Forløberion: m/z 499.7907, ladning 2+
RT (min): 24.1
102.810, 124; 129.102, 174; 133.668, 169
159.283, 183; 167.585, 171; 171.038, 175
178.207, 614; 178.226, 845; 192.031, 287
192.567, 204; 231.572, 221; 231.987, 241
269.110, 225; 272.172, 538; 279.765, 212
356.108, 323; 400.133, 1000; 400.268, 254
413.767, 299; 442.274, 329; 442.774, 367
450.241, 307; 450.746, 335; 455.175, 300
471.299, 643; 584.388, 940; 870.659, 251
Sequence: DGK[GG]LAKPR
Posterior probability: 99%
Elemental formula: C42H75N15O13
Monoisotopic mass: 997.5669 Da
Mass error: -0.0 ppm
Cleavages seen: 6 of 7
Organism: Homo sapiens
Precursor neutral mass: 997.567 Da
Order not shown by the fragments: P7-R8
Fragment assignments: y(2) at 272.172 | y(3) at 400.268 | y(6)(2+) at 413.767 | y(7)(2+) at 442.274 | y(7)(2+) 13C at 442.774 | y(4) at 471.299 | y(5) at 584.388

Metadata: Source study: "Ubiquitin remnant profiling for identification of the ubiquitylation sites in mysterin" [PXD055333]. The sample was obtained from Homo sapiens. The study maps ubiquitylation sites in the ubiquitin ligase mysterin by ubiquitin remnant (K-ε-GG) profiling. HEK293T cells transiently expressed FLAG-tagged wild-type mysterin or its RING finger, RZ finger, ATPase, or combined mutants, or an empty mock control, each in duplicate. Recorded for this sample: strain: HEK293T; material: cells; genotype: mysterin wild type overexpression; extract: K-ε-GG ubiquitin remnant peptide enrichment. Cleavage enzyme: trypsin. Instrument used: Orbitrap Fusion Lumos. Fragmentation used: HCD.